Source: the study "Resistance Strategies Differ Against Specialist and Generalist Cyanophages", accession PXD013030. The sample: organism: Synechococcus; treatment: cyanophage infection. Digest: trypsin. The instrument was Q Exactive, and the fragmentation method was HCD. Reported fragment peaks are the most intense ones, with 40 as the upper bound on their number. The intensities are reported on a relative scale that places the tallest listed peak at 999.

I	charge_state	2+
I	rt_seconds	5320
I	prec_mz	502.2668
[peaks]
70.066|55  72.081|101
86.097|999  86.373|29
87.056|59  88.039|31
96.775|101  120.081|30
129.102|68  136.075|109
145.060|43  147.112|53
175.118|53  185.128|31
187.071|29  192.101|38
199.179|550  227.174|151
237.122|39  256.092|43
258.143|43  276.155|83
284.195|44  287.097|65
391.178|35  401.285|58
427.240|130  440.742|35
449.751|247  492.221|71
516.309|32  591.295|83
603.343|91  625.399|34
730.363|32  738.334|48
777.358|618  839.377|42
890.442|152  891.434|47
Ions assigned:
ion	m/z
y(1)	147.112
y(2)	276.155
y(3)	391.178
y(5)	591.295
y(7)	777.358
y(8)	890.442
b(2)	227.174
b(3)	284.195
y(1)-H2O	129.102
y(2)-H2O	258.143
a(2)	199.179
int GE	187.071
immonium V	72.081
immonium L/I	86.097
immonium D	88.039
Interpretation: ILGEVTDEK
ID confidence: 99%
Mods: none
Molecular formula: C43H74N10O17
Bond coverage: 7 of 8
Precursor neutral mass: 1002.519 Da